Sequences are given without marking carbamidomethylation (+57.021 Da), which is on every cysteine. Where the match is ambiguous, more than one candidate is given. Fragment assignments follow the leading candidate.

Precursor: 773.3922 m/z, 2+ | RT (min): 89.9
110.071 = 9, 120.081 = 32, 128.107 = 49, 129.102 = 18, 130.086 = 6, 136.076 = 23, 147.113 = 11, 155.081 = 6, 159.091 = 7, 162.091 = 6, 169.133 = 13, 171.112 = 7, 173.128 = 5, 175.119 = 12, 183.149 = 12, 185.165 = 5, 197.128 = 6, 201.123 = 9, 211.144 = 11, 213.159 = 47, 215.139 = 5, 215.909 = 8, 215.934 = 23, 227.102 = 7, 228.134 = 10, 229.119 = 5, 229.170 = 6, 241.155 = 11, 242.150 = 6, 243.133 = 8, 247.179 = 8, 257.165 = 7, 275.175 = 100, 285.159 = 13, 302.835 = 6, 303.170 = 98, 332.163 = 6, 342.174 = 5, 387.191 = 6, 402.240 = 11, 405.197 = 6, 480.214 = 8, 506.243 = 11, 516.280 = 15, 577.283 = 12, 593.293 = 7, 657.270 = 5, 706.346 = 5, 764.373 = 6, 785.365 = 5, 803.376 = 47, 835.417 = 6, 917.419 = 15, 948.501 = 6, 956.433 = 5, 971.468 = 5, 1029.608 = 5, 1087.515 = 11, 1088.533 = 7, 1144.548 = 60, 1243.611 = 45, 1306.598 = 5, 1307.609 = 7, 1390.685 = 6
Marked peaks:
- y(1), 147.11
- y(3), 405.20
- y(4), 506.24
- y(5), 577.28
- y(7), 803.38
- y(8), 917.42
- y(10), 1087.52
- y(11), 1144.55
- y(12), 1243.61
- y(13), 1390.69
- b(2), 303.17
- b(3), 402.24
- b(5), 516.28
- y(1)-H2O, 129.10
- y(1)-NH3, 130.09
- y(3)-H2O, 387.19
- y(7)-H2O, 785.37
- b(2)-H2O, 285.16
- a(1), 128.11
- a(2), 275.18
- int(GL), 171.11
- int(PE), 227.10
- int(LN), 228.13
- int(GGLN), 342.17
- int(PEATEE), 657.27
- imm. F, 120.08
Rank 1: (ac)-IFVGGLNPEATEEK, 80%
Measured neutral mass: 1544.770 Da

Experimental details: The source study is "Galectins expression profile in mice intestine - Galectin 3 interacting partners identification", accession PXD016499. Source organism: Mus musculus. The sample: strain: C57BL/6; material: jejunum enterocytes. The digestion used trypsin. Fragmented by HCD.